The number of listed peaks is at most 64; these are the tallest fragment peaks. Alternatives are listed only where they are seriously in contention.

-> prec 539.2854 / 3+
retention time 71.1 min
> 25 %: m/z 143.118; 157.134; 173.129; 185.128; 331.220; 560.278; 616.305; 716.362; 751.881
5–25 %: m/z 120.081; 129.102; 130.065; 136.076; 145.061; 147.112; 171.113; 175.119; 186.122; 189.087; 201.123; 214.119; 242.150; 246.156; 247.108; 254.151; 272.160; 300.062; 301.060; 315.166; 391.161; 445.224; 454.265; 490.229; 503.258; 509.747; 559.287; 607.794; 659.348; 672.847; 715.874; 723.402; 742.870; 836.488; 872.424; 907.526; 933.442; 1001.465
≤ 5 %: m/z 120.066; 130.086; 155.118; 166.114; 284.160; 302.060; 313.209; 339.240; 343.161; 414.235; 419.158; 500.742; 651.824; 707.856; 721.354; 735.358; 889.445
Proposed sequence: LASINVENVETN[Deamidated]RR
Posterior probability: 0.95
PTMs: deamidation on N12
Molecular formula: C66H114N22O25
Monoisotopic mass: 1614.8325 Da
Error: +1.1 ppm
Share of listed intensity explained: 61%
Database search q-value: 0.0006
Order taken from the database: N8-N12
Fragment annotation: {"157.13": "a2", "166.11": "y2++", "173.13": "internal SI-CO", "175.12": "y1", "185.13": "b2", "186.12": "internal NV-CO", "201.12": "internal SI", "214.12": "internal NV", "254.15": "b3-H2O", "272.16": "b3", "313.21": "y2-H2O", "315.17": "internal SIN", "331.22": "y2", "343.16": "internal NVE", "414.24": "internal SINV", "445.22": "y7++", "500.74": "y8-H2O++", "509.75": "y8++", "559.29": "y9++", "607.79": "y10-NH3++", "616.31": "y10++", "672.85": "y11++", "707.86": "y12-NH3++", "716.36": "y12++", "742.87": "y13-H2O++", "751.88": "y13++", "872.42": "y7-NH3", "889.45": "y7", "1001.47": "y8-NH3"}

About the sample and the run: In terms of species, the sample is from Arabidopsis thaliana. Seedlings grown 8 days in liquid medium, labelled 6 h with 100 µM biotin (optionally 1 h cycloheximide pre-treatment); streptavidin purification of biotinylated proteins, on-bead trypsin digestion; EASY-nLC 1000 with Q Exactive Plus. Conditions of this sample: material: seedlings; time: 8 days growth, 6 h biotin labelling; medium: liquid medium; extract: streptavidin-purified biotinylated proteins, on-bead trypsin digest. The sample was digested using trypsin. Tandem mass spectra were obtained on Q Exactive Plus.